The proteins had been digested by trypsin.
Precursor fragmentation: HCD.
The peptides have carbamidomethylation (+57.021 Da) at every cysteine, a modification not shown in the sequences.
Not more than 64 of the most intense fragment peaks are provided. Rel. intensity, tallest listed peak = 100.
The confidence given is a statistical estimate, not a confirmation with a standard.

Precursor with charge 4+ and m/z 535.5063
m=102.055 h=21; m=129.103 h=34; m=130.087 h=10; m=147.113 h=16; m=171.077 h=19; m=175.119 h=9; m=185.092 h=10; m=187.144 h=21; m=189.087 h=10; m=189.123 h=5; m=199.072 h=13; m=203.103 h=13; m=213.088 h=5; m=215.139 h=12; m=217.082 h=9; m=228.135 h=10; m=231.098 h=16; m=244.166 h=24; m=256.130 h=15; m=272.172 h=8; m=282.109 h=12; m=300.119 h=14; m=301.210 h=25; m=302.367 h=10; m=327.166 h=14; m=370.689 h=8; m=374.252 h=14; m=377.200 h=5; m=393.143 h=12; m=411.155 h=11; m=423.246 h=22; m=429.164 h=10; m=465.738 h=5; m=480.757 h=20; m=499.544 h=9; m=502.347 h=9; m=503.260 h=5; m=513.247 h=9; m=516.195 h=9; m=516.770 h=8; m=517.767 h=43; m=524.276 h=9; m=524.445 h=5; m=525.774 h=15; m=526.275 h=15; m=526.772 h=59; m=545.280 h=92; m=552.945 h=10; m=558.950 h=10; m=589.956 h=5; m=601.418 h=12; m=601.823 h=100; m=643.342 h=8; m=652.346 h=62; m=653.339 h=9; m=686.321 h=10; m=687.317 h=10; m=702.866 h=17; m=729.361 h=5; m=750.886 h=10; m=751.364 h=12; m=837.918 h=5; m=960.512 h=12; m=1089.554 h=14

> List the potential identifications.
ESTESSNTTIEDEDVKARK (very strong, 99%)

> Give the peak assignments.
| m/z | ion |
|---|---|
| 147.11 | y1 +K |
| 374.25 | y3 +AR |
| 502.35 | y4 +K |
| 601.42 | y5 +V |
| 301.21 | y5^2+ |
| 423.25 | y7^2+ +ED |
| 960.51 | y8 +D |
| 480.76 | y8^2+ |
| 1089.55 | y9 +E |
| 545.28 | y9^2+ |
| 601.82 | y10^2+ +I |
| 652.35 | y11^2+ +T |
| 702.87 | y12^2+ +T |
| 217.08 | b2 +ES |
| 129.10 | y1-H2O |
| 130.09 | y1-NH3 |
| 643.34 | y11-H2O^2+ |
| 750.89 | y13-H2O^2+ |
| 837.92 | y15-H2O^2+ |
| 199.07 | b2-H2O |
| 300.12 | b3-H2O |
| 429.16 | b4-H2O |
| 516.20 | b5-H2O |
| 102.06 | a1 |
| 189.09 | a2 |
| 185.09 | int TT-H2O |
| 187.14 | int TI-CO |
| 203.10 | int TT |
| 213.09 | int TE-H2O |
| 215.14 | int TI |
| 231.10 | int TE |

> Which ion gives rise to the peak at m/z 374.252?
Identity of m/z 374.252: y3 - the last 3 residues (ARK), charge 1+.

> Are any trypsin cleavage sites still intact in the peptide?
2 missed: after K16 and R18.

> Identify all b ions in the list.
b2.